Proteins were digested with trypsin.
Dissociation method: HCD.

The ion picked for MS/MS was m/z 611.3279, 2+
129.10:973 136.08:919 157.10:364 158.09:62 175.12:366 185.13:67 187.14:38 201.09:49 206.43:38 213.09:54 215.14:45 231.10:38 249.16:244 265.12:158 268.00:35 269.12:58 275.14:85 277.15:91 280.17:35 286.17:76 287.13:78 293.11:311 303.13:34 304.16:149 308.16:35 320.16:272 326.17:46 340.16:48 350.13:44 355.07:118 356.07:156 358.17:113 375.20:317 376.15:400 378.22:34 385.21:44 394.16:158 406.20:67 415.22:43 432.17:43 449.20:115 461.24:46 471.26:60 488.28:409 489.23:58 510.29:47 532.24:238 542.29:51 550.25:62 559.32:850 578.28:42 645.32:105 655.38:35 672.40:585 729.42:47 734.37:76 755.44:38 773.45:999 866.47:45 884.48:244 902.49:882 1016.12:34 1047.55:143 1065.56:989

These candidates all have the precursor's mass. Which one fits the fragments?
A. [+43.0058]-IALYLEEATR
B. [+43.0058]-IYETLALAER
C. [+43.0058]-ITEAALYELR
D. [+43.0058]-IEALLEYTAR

Option B: [+43.0058]-IYETLALAER. How many b and y ions does each candidate match? 4 for A, 15 for B, 4 for C and 5 for D.

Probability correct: 99%
Annotated peaks: [(175.12, "y1"), (304.16, "y2"), (375.20, "y3"), (488.28, "y4"), (559.32, "y5"), (280.17, "y5^2"), (672.40, "y6"), (773.45, "y7"), (902.49, "y8"), (1065.56, "y9"), (157.10, "b1"), (320.16, "b2"), (449.20, "b3"), (550.25, "b4"), (734.37, "b6"), (158.09, "y1-NH3"), (287.13, "y2-NH3"), (358.17, "y3-NH3"), (471.26, "y4-NH3"), (542.29, "y5-NH3"), (655.38, "y6-NH3"), (755.44, "y7-H2O"), (378.22, "y7-H2O^2"), (884.48, "y8-H2O"), (532.24, "b4-H2O"), (645.32, "b5-H2O"), (129.10, "a1"), (185.13, "int LA"), (187.14, "int TL-CO"), (201.09, "int AE"), (213.09, "int ET-H2O"), (215.14, "int TL"), (231.10, "int ET"), (265.12, "int YE-CO"), (286.17, "int TLA"), (293.11, "int YE"), (376.15, "int YET-H2O"), (385.21, "int ALAE"), (394.16, "int YET"), (415.22, "int ETLA"), (136.08, "immonium Y")]